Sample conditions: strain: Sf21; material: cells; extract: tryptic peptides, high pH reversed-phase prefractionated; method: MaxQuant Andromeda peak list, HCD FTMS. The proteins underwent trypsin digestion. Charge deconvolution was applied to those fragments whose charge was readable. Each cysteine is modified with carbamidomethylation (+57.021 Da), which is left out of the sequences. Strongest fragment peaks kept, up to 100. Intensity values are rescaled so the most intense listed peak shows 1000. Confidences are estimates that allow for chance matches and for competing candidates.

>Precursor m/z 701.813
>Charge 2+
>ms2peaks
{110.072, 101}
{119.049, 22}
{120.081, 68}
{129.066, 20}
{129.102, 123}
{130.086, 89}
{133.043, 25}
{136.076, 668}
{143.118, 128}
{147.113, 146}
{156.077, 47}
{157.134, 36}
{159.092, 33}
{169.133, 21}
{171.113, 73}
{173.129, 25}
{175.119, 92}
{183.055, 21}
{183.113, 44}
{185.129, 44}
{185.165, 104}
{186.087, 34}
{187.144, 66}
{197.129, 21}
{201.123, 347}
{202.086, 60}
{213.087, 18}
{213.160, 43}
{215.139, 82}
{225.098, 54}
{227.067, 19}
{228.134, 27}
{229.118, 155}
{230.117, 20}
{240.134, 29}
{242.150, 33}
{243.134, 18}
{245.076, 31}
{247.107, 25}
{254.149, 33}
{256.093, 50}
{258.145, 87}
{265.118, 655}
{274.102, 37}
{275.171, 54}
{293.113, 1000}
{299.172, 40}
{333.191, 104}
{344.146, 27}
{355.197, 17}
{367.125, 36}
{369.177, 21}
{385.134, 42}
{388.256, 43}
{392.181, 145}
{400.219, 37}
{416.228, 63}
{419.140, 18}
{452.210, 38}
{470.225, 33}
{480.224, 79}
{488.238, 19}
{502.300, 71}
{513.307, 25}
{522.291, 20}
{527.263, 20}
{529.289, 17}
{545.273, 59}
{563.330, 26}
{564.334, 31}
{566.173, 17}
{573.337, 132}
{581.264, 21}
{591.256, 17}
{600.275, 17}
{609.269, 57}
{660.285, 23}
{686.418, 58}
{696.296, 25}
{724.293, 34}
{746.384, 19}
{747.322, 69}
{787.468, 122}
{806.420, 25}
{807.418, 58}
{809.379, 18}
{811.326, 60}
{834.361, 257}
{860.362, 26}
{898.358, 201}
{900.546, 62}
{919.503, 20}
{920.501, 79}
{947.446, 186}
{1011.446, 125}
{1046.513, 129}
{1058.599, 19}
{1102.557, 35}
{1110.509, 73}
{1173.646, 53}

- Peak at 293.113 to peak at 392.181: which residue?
  The distance between the peaks is 99.068, which fits the residue mass of valine (V), 99.068.

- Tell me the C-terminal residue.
  K, that is, lysine.

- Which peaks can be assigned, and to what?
  129.102 y1-H2O, 130.086 y1-NH3, 136.076 imm(Y), 147.113 y1, 159.092 imm(W), 173.129 int LS-CO, 183.113 int LS-H2O, 185.165 int VL-CO, 201.123 int LS, 213.160 int VL, 227.067 int DE-H2O, 229.118 int EV, 245.076 int DE, 265.118 a2, 293.113 b2, 333.191 y2, 392.181 b3, 416.228 y3-CH4SO, 419.140 int SSDE, 480.224 y3, 545.273 y4-CH4SO, 591.256 y4-H2O, 609.269 y4, 724.293 y5, 811.326 y6, 834.361 y7-CH4SO, 898.358 y7, 947.446 y8-CH4SO, 1011.446 y8, 1046.513 y9-CH4SO, 1110.509 y9

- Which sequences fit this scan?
  YEVLSSDEM[Oxidation]WK 0.99

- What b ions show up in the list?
  b2 and b3.

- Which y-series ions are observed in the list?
  y1, y2, y3, y4, y5, y6, y7, y8 and y9.